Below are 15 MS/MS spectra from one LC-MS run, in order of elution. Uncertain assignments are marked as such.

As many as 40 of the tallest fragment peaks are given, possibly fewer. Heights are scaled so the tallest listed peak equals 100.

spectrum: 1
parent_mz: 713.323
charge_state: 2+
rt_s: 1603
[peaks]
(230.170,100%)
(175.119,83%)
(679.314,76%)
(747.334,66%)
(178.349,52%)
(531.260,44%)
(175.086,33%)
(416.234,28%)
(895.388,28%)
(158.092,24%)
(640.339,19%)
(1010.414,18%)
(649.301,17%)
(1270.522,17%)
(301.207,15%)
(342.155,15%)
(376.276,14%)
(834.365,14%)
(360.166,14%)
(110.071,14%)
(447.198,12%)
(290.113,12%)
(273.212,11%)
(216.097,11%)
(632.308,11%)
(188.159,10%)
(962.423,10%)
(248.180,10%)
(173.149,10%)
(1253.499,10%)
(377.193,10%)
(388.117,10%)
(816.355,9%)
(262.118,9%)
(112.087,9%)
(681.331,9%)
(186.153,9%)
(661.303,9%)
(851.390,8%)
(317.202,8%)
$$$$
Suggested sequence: (tmt)-ADDTDSQSW(ox)R
Probability: 0.90
Formula: C55[13C]4H89N16[15N]O24; Cleavages seen: 9 of 9; Protein match: Isoform 8 of Filamin-B (FLNB, O75369-8)
Annotation: 112.087 imm. R-NH3 | 158.092 y1-NH3 | 175.119 y1 | 216.097 SQ internal | 230.170 whole tag | 262.118 SW(ox)-CO internal | 273.212 a1 | 290.113 SW(ox) internal | 301.207 b1 | 360.166 y2-NH3 | 377.193 y2 | 416.234 b2 | 447.198 y3-NH3 | 531.260 b3 | 632.308 b4 | 661.303 y5-H2O | 679.314 y5 | 747.334 b5 | 816.355 b6-H2O | 834.365 b6 | 895.388 y7 | 962.423 b7 | 1010.414 y8

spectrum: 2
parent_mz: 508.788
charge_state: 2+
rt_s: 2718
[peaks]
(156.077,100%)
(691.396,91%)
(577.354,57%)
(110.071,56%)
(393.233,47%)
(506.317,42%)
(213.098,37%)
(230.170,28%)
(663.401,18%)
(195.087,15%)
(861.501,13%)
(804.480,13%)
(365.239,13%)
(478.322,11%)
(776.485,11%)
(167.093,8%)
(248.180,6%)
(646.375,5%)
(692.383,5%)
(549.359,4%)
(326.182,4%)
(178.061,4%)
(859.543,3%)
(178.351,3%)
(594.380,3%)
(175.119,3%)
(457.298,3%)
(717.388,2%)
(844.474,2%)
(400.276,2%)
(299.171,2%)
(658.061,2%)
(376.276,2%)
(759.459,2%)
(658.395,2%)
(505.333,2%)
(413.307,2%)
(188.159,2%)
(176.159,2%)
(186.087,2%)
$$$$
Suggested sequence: (tmt)-YIANLGH
Probability: 0.98
Formula: C44[13C]4H74N11[15N]O12; Cleavages seen: 6 of 6
Annotation: 110.071 imm. H | 156.077 y1 | 186.087 AN internal | 195.087 y2-H2O | 213.098 y2 | 230.170 whole tag | 299.171 IAN internal | 326.182 y3 | 365.239 a1 | 393.233 b1 | 478.322 a2 | 506.317 b2 | 549.359 a3 | 577.354 b3 | 663.401 a4 | 691.396 b4 | 776.485 a5 | 804.480 b5 | 844.474 b6-NH3 | 861.501 b6

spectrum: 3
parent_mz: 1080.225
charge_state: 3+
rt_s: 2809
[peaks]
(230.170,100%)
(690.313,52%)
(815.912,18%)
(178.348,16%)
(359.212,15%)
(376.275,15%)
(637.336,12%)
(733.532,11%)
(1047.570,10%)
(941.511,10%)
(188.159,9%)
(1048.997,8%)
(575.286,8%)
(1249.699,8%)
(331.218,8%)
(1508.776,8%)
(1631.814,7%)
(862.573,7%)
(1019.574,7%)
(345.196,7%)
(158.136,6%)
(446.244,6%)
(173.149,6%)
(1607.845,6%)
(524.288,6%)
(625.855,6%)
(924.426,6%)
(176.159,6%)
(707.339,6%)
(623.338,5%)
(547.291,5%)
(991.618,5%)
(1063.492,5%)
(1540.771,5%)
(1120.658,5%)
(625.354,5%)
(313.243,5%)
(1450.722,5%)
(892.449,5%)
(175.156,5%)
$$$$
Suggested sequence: (tmt)-ESEDK(tmt)PEIEDVGSDEEEEK(tmt)K(tmt) isolated at M+1
Probability: 0.99
Formula: C126[13C]16H229N27[15N]4O53; Cleavages seen: 14 of 19; Protein match: Heat shock protein HSP 90-alpha (HSP90AA1, P07900)
Annotation: 230.170 whole tag | 331.218 a1 | 359.212 b1 | 376.275 y1 | 446.244 b2 | 524.288 b5++ | 547.291 a3 | 575.286 b3 | 625.354 y6++ | 625.855 y6++ M+1 | 637.336 b7++ | 690.313 b4 | 733.532 y2 | 815.912 b10++ | 862.573 y3 | 991.618 y4 | 1019.574 a5 | 1047.570 b5 | 1120.658 y5 | 1249.699 y6 | 1508.776 y9 | 1607.845 y10

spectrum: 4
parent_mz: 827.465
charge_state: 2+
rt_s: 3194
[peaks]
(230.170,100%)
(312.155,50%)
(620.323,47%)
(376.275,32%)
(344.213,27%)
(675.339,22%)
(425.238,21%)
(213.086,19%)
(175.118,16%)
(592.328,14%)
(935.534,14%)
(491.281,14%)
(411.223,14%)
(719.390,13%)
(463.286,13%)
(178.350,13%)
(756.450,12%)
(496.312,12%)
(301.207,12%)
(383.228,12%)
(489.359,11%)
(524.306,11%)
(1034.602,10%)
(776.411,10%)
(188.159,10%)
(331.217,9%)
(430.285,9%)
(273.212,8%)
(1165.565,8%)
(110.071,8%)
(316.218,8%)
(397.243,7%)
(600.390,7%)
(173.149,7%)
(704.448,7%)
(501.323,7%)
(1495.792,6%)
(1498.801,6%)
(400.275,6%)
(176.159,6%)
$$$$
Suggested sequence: (tmt)-NFEVGSSSQLK(tmt)
Probability: 0.99
Formula: C67[13C]8H122N16[15N]2O23; Cleavages seen: 8 of 10; Protein match: Anamorsin (Ciapin1, Q8WTY4)
Annotation: 230.170 whole tag | 316.218 a1 | 344.213 b1 | 376.275 y1 | 463.286 a2 | 489.359 y2 | 491.281 b2 | 592.328 a3 | 600.390 y3-NH3 | 620.323 b3 | 704.448 y4 | 719.390 b4 | 776.411 b5 | 935.534 y7 | 1034.602 y8 | 1165.565 b9

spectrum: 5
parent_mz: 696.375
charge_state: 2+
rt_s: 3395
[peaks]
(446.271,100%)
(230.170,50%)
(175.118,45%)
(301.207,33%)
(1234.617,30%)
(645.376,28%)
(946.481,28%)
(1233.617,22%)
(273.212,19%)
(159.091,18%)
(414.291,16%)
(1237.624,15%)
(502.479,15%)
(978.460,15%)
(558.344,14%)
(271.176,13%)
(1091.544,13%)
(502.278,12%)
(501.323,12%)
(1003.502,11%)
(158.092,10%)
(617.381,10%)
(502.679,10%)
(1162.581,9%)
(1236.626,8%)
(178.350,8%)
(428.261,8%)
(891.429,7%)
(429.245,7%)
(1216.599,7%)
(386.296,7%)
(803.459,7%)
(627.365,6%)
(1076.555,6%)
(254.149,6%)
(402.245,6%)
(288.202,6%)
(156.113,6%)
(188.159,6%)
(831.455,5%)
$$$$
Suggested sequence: (tmt)-ALSGSWDGTLR
Probability: 0.99
Formula: C58[13C]4H99N16[15N]O19; Cleavages seen: 10 of 10; Protein match: Small ribosomal subunit protein RACK1 (RACK1, P63244)
Annotation: 158.092 y1-NH3 | 159.091 imm. W | 175.118 y1 | 230.170 whole tag | 271.176 y2-NH3 | 273.212 a1 | 288.202 y2 | 301.207 b1 | 386.296 a2 | 414.291 b2 | 428.261 y4-H2O | 429.245 y4-NH3 | 446.271 y4 | 501.323 b3 | 558.344 b4 | 617.381 a5 | 627.365 b5-H2O | 645.376 b5 | 803.459 a6 | 831.455 b6 | 891.429 y8 | 946.481 b7 | 978.460 y9 | 1003.502 b8 | 1091.544 y10

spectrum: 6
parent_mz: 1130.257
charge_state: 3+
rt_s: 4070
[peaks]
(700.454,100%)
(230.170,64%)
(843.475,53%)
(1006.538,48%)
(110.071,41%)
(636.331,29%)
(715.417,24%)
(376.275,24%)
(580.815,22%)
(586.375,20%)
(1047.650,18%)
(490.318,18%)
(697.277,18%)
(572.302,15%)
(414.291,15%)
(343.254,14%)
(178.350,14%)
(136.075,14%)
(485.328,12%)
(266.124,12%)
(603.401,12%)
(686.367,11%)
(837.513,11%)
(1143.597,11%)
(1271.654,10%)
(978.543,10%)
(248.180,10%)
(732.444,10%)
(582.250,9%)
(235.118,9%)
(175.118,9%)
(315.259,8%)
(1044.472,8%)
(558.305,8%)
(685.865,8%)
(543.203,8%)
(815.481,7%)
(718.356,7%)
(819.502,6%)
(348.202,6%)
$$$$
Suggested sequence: (tmt)-LAATEQYHQVLC(cam)PGPSQDDPLHPLNK(tmt) isolated at M+2
Probability: 0.98
Formula: C144[13C]8H238N38[15N]2O45S; Cleavages seen: 16 of 25; Protein match: Protein-lysine N-trimethyltransferase SMYD5 (SMYD5, Q6GMV2)
Annotation: 110.071 imm. H | 136.075 imm. Y | 230.170 whole tag | 235.118 HP internal | 266.124 HQ internal | 315.259 a1 | 343.254 b1 | 348.202 PLH internal | 376.275 y1 | 414.291 b2 | 485.328 b3 | 490.318 y2 | 543.203 PSQDD internal | 572.302 b8++ | 582.250 PGPSQD internal | 586.375 b4 | 603.401 y3 | 636.331 b9++ | 685.865 b10++ | 686.367 b10++ M+1 | 700.454 y4 | 715.417 b5 | 815.481 a6 | 837.513 y5 | 843.475 b6 | 978.543 a7 | 1006.538 b7 | 1047.650 y7 | 1143.597 b8 | 1271.654 b9

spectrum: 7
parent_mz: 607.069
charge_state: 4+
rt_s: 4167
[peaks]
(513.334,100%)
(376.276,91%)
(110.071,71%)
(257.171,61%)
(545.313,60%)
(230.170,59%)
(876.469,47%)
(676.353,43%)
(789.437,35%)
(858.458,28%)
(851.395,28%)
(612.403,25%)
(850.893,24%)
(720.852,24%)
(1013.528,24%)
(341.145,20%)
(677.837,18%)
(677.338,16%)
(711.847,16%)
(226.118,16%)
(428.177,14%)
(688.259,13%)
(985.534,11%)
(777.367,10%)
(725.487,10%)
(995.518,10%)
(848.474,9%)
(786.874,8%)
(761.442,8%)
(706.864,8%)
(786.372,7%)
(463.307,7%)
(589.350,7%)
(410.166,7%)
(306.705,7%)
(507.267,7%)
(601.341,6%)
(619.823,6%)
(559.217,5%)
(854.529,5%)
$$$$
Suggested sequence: (tmt)-SLDMLSHPQDSMELVHK(tmt)
Probability: 0.99
Formula: C99[13C]8H175N25[15N]2O32S2; Cleavages seen: 13 of 16
Annotation: 110.071 imm. H | 226.118 PQ internal | 230.170 whole tag | 257.171 y2++ | 306.705 y3++ | 341.145 PQD internal | 376.276 y1 | 428.177 PQDS internal | 507.267 b7++ | 513.334 y2 | 545.313 b3 | 559.217 PQDSM internal | 612.403 y3 | 619.823 b9++ | 676.353 b4 | 677.338 b10++ | 677.837 b10++ M+1 | 688.259 PQDSME internal | 711.847 b11-H2O++ | 720.852 b11++ | 725.487 y4 | 761.442 a5 | 777.367 b12-H2O++ | 786.372 b12++ | 786.874 b12++ M+1 | 789.437 b5 | 848.474 a6 | 850.893 b13++ | 851.395 b13++ M+1 | 854.529 y5 | 858.458 b6-H2O | 876.469 b6 | 985.534 a7 | 995.518 b7-H2O | 1013.528 b7

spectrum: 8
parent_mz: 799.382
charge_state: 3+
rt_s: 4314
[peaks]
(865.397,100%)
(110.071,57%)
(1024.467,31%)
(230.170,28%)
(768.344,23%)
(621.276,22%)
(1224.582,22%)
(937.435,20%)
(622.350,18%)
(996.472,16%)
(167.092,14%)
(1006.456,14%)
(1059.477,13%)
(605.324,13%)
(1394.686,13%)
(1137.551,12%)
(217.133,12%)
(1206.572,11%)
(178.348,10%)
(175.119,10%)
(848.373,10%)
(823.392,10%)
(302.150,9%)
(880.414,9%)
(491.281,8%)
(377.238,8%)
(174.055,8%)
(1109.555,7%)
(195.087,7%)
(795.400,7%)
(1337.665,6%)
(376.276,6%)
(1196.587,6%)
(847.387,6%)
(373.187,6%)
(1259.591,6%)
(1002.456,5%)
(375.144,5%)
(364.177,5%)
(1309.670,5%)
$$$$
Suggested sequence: (tmt)-FNNW(diox)GGSLSLGHPFGATGC(cam)R
Probability: 0.90
Formula: C102[13C]4H155N30[15N]O31S; Cleavages seen: 15 of 19; Protein match: Trifunctional enzyme subunit beta, mitochondrial (HADHB, P55084)
Annotation: 110.071 imm. H | 167.092 GH-CO internal | 175.119 y1 | 195.087 GH internal | 230.170 whole tag | 302.150 PFG internal | 373.187 PFGA internal | 375.144 y3-NH3 | 377.238 b1 | 491.281 b2 | 605.324 b3 | 621.276 y6 | 768.344 y7 | 795.400 a4 | 823.392 b4 | 847.387 y8-H2O | 848.373 y8-NH3 | 865.397 y8 | 880.414 b5 | 937.435 b6 | 996.472 a7 | 1002.456 y9 | 1006.456 b7-H2O | 1024.467 b7 | 1059.477 y10 | 1109.555 a8 | 1137.551 b8 | 1196.587 a9 | 1206.572 b9-H2O | 1224.582 b9 | 1259.591 y12 | 1309.670 a10 | 1337.665 b10 | 1394.686 b11

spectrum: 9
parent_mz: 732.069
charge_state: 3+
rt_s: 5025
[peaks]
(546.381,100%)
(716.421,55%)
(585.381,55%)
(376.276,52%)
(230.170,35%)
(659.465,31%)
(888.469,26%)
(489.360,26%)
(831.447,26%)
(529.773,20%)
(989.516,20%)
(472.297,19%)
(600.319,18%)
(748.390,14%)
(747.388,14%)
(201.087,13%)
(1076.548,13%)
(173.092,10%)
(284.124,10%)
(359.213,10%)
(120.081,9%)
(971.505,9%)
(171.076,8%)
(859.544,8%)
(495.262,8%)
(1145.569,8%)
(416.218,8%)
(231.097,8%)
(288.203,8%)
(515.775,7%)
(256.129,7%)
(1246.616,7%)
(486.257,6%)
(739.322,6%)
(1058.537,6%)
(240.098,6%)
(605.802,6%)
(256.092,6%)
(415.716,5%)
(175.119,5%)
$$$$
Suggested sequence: (tmt)-ELLMN(deam)GTSSTAEAIGLK(tmt)
Probability: 0.99
Formula: C89[13C]8H166N20[15N]2O32S; Cleavages seen: 13 of 16; Protein match: Double-stranded RNA-binding protein Staufen homolog 2 (STAU2, Q9NUL3)
Annotation: 173.092 TA internal | 201.087 AE internal | 230.170 whole tag | 359.213 b1 | 376.276 y1 | 472.297 b2 | 489.360 y2 | 546.381 y3 | 585.381 b3 | 659.465 y4 | 716.421 b4 | 831.447 b5 | 859.544 y6 | 888.469 b6 | 971.505 b7-H2O | 989.516 b7 | 1058.537 b8-H2O | 1076.548 b8 | 1145.569 b9-H2O | 1246.616 b10-H2O

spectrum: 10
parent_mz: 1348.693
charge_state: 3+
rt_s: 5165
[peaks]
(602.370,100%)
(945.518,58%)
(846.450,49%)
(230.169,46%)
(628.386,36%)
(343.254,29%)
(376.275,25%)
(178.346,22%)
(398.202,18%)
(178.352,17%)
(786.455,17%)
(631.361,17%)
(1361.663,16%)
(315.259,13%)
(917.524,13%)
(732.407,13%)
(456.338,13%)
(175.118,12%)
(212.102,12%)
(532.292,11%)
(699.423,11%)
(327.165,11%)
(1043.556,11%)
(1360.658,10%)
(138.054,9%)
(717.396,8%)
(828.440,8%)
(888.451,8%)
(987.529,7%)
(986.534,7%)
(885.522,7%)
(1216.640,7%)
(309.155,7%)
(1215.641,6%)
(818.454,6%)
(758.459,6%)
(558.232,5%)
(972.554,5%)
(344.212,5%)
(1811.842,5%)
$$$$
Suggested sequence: (tmt)-NTSVTNVPNMSQMQTSVGIVPTQAIATGPTADPEK(tmt) isolated at M+1
Probability: 0.30
Also possible: (tmt)-NTSVTNVPN(deam)MSQMQTSVGIVPTQAIATGPTADPEK(tmt) 0.30; (tmt)-NTSVTNVPNMSQMQTSVGIVPTQ(deam)AIATGPTADPEK(tmt) 0.10; (tmt)-NTSVTNVPNMSQMQ(deam)TSVGIVPTQAIATGPTADPEK(tmt) 0.10
The extra dalton could be deamidation or an isotope peak.
Annotation for the leading candidate: 212.102 PN internal | 230.169 whole tag | 309.155 PTQ-H2O internal | 327.165 PTQ internal | 344.212 b1 | 376.275 y1 | 398.202 PTQA internal | 532.292 b3 | 558.232 PNMSQ internal | 602.370 y3 | 631.361 b4 | 717.396 y4 | 732.407 b5 | 818.454 a6 | 828.440 b6-H2O | 846.450 b6 | 917.524 a7 | 945.518 b7 | 986.534 y7 | 1043.556 y8 | 1215.641 y10 | 1216.640 y10 M+1

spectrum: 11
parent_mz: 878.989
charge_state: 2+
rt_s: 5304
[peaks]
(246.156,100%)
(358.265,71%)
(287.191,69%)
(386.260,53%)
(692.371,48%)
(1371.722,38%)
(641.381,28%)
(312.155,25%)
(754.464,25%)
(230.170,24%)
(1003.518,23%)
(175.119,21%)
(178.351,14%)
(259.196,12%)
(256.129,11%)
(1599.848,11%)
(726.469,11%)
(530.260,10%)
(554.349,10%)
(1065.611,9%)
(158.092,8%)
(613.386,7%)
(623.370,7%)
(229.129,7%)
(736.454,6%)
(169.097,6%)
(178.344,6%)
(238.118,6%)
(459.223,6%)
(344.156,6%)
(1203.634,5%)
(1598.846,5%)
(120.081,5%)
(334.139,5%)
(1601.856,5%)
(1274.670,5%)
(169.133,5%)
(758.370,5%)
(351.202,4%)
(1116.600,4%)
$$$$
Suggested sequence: (tmt)-GVPASLPVDFAIDAR
Probability: 0.99
Formula: C77[13C]4H130N19[15N]O23; Cleavages seen: 9 of 14; Protein match: Filamin-B (FLNB, O75369)
Annotation: 120.081 imm. F | 158.092 y1-NH3 | 169.097 PA internal | 175.119 y1 | 229.129 y2-NH3 | 230.170 whole tag | 238.118 PAS-H2O internal | 246.156 y2 | 256.129 PAS internal | 259.196 a1 | 287.191 b1 | 312.155 PVD internal | 334.139 DFA internal | 344.156 y3-NH3 | 358.265 a2 | 386.260 b2 | 459.223 PVDF internal | 530.260 PVDFA internal | 554.349 b4 | 613.386 a5 | 623.370 b5-H2O | 641.381 b5 | 692.371 y6 | 726.469 a6 | 736.454 b6-H2O | 754.464 b6 | 1003.518 y9 | 1065.611 b9 | 1116.600 y10 | 1203.634 y11 | 1274.670 y12 | 1371.722 y13

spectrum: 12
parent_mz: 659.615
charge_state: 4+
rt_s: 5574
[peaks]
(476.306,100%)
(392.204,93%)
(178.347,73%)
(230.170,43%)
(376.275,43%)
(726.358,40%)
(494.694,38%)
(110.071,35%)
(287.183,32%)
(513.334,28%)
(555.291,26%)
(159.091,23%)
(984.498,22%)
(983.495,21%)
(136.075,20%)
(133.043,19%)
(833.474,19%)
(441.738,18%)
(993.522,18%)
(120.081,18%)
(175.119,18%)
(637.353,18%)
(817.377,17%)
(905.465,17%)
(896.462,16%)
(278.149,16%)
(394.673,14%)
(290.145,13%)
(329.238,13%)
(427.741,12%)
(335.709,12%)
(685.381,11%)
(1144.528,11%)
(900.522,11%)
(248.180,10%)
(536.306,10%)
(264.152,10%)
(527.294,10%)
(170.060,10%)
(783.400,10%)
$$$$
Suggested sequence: (tmt)-MGHLDVVALLINHGAEVTC(cam)K(tmt)
Probability: 0.90
Formula: C110[13C]8H197N29[15N]2O32S2; Cleavages seen: 7 of 19
Annotation: 110.071 imm. H | 133.043 imm. C(cam) | 230.170 whole tag | 278.149 b3++ | 376.275 y1 | 392.204 b5++ | 441.738 b6++ | 527.294 a3 | 536.306 y2 | 555.291 b3 | 637.353 y3 | 783.400 b5 | 993.522 y7

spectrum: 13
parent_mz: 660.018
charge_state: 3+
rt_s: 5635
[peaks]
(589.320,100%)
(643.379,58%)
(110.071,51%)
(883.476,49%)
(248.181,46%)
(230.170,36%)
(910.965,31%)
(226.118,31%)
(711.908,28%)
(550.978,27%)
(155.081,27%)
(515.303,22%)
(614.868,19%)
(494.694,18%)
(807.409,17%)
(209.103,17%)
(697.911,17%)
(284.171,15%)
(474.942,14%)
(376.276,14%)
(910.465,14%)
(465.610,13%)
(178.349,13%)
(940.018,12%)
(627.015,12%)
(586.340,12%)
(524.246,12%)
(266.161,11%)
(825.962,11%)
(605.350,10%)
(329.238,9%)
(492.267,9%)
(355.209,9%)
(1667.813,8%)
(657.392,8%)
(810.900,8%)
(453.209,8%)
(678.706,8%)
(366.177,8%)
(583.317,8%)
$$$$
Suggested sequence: (tmt)-GALWILGEYC(cam)STK(tmt) plus a sodium ion in place of a proton (+21.982 Da), site not determined
Probability: 0.30
Annotation: 230.170 whole tag | 376.276 y1 | 657.392 b4

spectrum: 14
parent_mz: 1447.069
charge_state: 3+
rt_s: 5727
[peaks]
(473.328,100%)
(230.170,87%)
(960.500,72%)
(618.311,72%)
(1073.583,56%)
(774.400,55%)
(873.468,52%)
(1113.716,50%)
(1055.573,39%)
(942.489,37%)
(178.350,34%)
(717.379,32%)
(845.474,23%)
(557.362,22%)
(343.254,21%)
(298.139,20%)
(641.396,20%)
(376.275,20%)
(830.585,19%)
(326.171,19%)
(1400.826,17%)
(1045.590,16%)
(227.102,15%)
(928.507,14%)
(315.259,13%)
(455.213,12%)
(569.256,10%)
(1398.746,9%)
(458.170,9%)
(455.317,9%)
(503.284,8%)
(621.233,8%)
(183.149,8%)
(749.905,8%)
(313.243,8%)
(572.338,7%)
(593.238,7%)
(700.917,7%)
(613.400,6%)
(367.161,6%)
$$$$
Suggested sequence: (tmt)-IC(cam)DVGVSLPLDENM(ox)TVTDPEAC(cam)YIGTEPWK(tmt)PK(tmt) isolated at M+1
Probability: 0.70
Also possible: (tmt)-IC(cam)DVGVSLPLDENMTVTDP(ox)EAC(cam)YIGTEPWK(tmt)PK(tmt) isolated at M+1 0.15
The site of the modification is ambiguous.
Annotation for the leading candidate: 227.102 PE internal | 230.170 whole tag | 298.139 PEA internal | 315.259 a1 | 326.171 PLD internal | 343.254 b1 | 376.275 y1 | 455.213 PLDE internal | 455.317 y2-H2O | 458.170 PEAC(cam) internal | 473.328 y2 | 503.284 b2 | 557.362 y5++ | 569.256 PLDEN internal | 618.311 b3 | 621.233 PEAC(cam)Y internal | 641.396 PWK(tmt) internal | 700.917 y8++ | 717.379 b4 | 774.400 b5 | 830.585 y3 | 845.474 a6 | 873.468 b6 | 942.489 b7-H2O | 960.500 b7 | 1045.590 a8 | 1055.573 b8-H2O | 1073.583 b8 | 1113.716 y5 | 1398.746 b11 | 1400.826 y8

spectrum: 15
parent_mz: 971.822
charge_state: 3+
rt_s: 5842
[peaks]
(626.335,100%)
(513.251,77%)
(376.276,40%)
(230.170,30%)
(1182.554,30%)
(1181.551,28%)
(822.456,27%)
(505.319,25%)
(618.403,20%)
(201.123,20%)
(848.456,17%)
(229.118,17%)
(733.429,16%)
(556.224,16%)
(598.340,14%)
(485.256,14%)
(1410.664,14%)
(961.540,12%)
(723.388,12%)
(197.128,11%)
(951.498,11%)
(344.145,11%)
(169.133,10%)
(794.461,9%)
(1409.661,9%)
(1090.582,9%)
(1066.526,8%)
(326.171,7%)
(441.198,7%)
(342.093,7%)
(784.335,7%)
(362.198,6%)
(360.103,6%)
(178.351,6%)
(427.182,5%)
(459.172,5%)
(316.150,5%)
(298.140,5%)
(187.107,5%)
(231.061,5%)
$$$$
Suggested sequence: (tmt)-D(-h2o)GELPVEDDIDLSDVELDDLEK(tmt)
Probability: 0.80
Also possible: (tmt)-DGE(-h2o)LPVEDDIDLSDVELDDLEK(tmt) 0.05
The site of the modification is ambiguous.
Protein match: Protein disulfide-isomerase A6 (Pdia6, Q922R8)
Annotation for the leading candidate: 169.133 PV-CO internal | 197.128 PV internal | 201.123 LS internal | 229.118 VE internal | 230.170 whole tag | 231.061 DD internal | 298.140 DLS-H2O internal | 316.150 DLS internal | 326.171 PVE internal | 342.093 EDD-H2O internal | 344.145 VED internal | 360.103 EDD internal | 376.276 y1 | 441.198 PVED internal | 459.172 VEDD internal | 485.256 a3 | 505.319 y2 | 513.251 b3 | 556.224 PVEDD internal | 598.340 a4 | 618.403 y3 | 626.335 b4 | 723.388 b5 | 733.429 y4 | 794.461 a6 | 822.456 b6 | 848.456 y5 | 951.498 b7 | 961.540 y6 | 1066.526 b8 | 1090.582 y7 | 1181.551 b9 | 1182.554 b9 M+1 | 1409.661 b11 | 1410.664 b11 M+1

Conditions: The study's record names Homo sapiens and Mus musculus. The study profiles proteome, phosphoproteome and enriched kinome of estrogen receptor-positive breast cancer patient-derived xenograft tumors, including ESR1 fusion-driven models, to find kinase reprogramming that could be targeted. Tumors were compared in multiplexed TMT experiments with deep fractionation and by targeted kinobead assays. Experimental condition: material: patient-derived xenograft tumor; clinical group: ER-positive breast cancer; fraction: 04. The protein sample was treated with trypsin for digestion. MS2 spectra: HCD, acquired on LTQ Orbitrap.